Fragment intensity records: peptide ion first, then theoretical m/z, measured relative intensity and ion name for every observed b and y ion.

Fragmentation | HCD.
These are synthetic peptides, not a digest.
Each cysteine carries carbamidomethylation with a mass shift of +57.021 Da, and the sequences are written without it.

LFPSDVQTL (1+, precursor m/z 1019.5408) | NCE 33
132.102 <297> [y1]
261.160 <368> [b2]
361.208 <319> [y3]
445.245 <25> [b4]
460.277 <40> [y4]
560.271 <113> [b5]
659.340 <195> [b6]
759.388 <999> [y7]
787.398 <57> [b7]
888.446 <59> [b8]
906.457 <90> [y8]

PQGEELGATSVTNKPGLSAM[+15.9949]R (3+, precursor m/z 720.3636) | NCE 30
175.119 <117> [y1]
226.119 <787> [b2]
283.140 <98> [b3]
374.195 <120> [y7²⁺]
412.183 <126> [b4]
438.242 <52> [y8²⁺]
480.223 <42> [y4]
541.225 <130> [b5]
545.787 <98> [y10²⁺]
593.308 <55> [y5]
638.838 <47> [y12²⁺]
650.329 <104> [y6]
654.309 <185> [b6]
689.361 <258> [y13²⁺]
706.854 <49> [b14²⁺]
711.331 <255> [b7]
724.880 <50> [y14²⁺]
747.382 <999> [y7]
753.391 <393> [y15²⁺]
782.368 <114> [b8]
809.933 <180> [y16²⁺]
874.454 <156> [y17²⁺]
875.477 <143> [y8]
883.416 <81> [b9]
967.486 <590> [y19²⁺]
970.448 <60> [b10]
989.520 <69> [y9]
1031.515 <77> [y20²⁺]
1090.567 <118> [y10]

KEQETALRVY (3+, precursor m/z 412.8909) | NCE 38
182.081 <276> [y1]
258.145 <105> [b2]
281.150 <61> [y2]
386.203 <232> [b3]
437.251 <433> [y3]
515.246 <122> [b4]
550.335 <999> [y4]
621.372 <690> [y5]
722.420 <129> [y6]

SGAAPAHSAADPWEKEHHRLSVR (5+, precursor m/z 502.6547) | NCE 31
145.061 <182> [b2]
175.119 <48> [y1]
216.098 <118> [b3]
287.135 <24> [b4]
296.646 <10> [b7²⁺]
384.235 <13> [y6²⁺]
387.892 <6> [y9³⁺]
411.199 <10> [b10²⁺]
430.906 <11> [y10³⁺]
452.765 <53> [y7²⁺]
455.225 <9> [b6]
474.303 <9> [y4]
492.932 <32> [y11³⁺]
517.286 <67> [y8²⁺]
525.283 <999> [y12³⁺]
563.625 <18> [y13³⁺]
581.334 <130> [y9²⁺]
587.304 <20> [y14³⁺]
610.983 <18> [y15³⁺]
639.994 <81> [y16³⁺]
645.855 <232> [y10²⁺]
685.680 <62> [y17³⁺]
709.359 <28> [y18³⁺]
738.895 <113> [y11²⁺]
741.710 <62> [y19³⁺]
765.389 <19> [y20³⁺]
787.421 <102> [y12²⁺]
844.934 <13> [y13²⁺]
880.453 <16> [y14²⁺]
915.972 <13> [y15²⁺]
959.488 <30> [y16²⁺]

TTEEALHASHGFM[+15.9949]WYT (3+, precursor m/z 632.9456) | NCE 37
120.066 <721> [y1]
203.103 <838> [b2]
283.129 <301> [y2]
461.188 <90> [b4]
469.208 <59> [y3]
532.225 <155> [b5]
539.252 <184> [b10²⁺]
567.762 <999> [b11²⁺]
641.297 <597> [b12²⁺]
714.814 <601> [b13²⁺]
782.368 <178> [b7]
853.405 <111> [b8]
940.437 <206> [b9]
1077.496 <100> [b10]
1134.517 <151> [b11]

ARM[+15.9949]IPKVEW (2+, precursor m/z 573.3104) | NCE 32
205.097 <749> [y1]
293.163 <102> [b5²⁺]
334.140 <192> [y2]
357.210 <258> [b6²⁺]
375.181 <116> [b3]
406.744 <466> [b7²⁺]
471.266 <859> [b8²⁺]
488.265 <999> [b4]
585.318 <69> [b5]
658.356 <304> [y5]
713.413 <841> [b6]
812.481 <612> [b7]
941.524 <304> [b8]

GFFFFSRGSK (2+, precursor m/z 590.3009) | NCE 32
147.113 <71> [y1]
205.097 <360> [b2]
234.145 <23> [y2]
291.166 <43> [y3]
341.188 <29> [y6²⁺]
352.166 <390> [b3]
414.722 <245> [y7²⁺]
447.267 <46> [y4]
488.256 <671> [y8²⁺]
499.234 <38> [b4]
534.299 <331> [y5]
561.790 <90> [y9²⁺]
681.368 <963> [y6]
828.436 <999> [y7]
889.436 <26> [b7]
946.457 <22> [b8]
975.505 <503> [y8]
1033.489 <45> [b9]

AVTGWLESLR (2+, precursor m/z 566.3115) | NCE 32
171.113 <425> [b2]
175.119 <83> [y1]
272.160 <71> [b3]
288.203 <27> [y2]
309.184 <3> [y5²⁺]
329.182 <32> [b4]
375.235 <189> [y3]
402.224 <62> [y6²⁺]
430.735 <3> [y7²⁺]
481.259 <29> [y8²⁺]
504.278 <426> [y4]
515.261 <21> [b5]
530.793 <3> [y9²⁺]
617.362 <747> [y5]
628.345 <9> [b6]
803.441 <328> [y6]
844.420 <2> [b8]
860.462 <583> [y7]
961.510 <999> [y8]
1060.579 <8> [y9]

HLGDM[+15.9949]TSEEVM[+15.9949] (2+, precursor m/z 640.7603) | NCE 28
166.053 <999> [y1]
251.150 <31> [b2]
265.122 <395> [y2]
336.145 <8> [b6²⁺]
379.661 <11> [b7²⁺]
394.164 <28> [y3]
423.199 <27> [b4]
444.182 <19> [b8²⁺]
508.703 <66> [b9²⁺]
523.207 <16> [y4]
558.237 <12> [b10²⁺]
570.234 <35> [b5]
610.239 <15> [y5]
671.282 <81> [b6]
711.287 <10> [y6]
758.314 <72> [b7]
887.356 <173> [b8]
1016.399 <564> [b9]
1115.467 <541> [b10]

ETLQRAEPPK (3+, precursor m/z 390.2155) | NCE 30
147.113 <107> [y1]
171.113 <20> [y3²⁺]
231.098 <11> [b2]
244.166 <491> [y2]
341.218 <999> [y3]
349.203 <381> [y6²⁺]
413.233 <607> [y7²⁺]
469.775 <380> [y8²⁺]
520.298 <69> [y9²⁺]
541.298 <21> [y5]
699.378 <96> [b6]

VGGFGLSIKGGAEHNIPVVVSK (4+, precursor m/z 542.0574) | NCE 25
147.113 <12> [y1]
157.097 <87> [b2]
214.119 <17> [b3]
234.145 <29> [y2]
314.705 <7> [y6²⁺]
333.213 <9> [y3]
361.187 <5> [b4]
432.282 <5> [y4]
437.567 <7> [b14³⁺]
475.581 <31> [b15³⁺]
478.940 <3> [y14³⁺]
496.798 <19> [y9²⁺]
513.276 <22> [b16³⁺]
545.646 <12> [y16³⁺]
561.319 <5> [y10²⁺]
583.340 <12> [y17³⁺]
587.317 <3> [b13²⁺]
602.348 <81> [y18³⁺]
618.325 <4> [b7]
625.349 <6> [y12²⁺]
628.403 <107> [y6]
651.370 <45> [y19³⁺]
653.859 <20> [y13²⁺]
670.377 <341> [y20³⁺]
689.385 <999> [y21³⁺]
712.868 <9> [b15²⁺]
717.907 <18> [y14²⁺]
741.487 <16> [y7]
769.410 <7> [b16²⁺]
774.449 <6> [y15²⁺]
817.965 <28> [y16²⁺]
855.530 <18> [y8]
867.470 <14> [b18²⁺]
874.507 <3> [y17²⁺]
903.018 <12> [y18²⁺]
917.005 <10> [b19²⁺]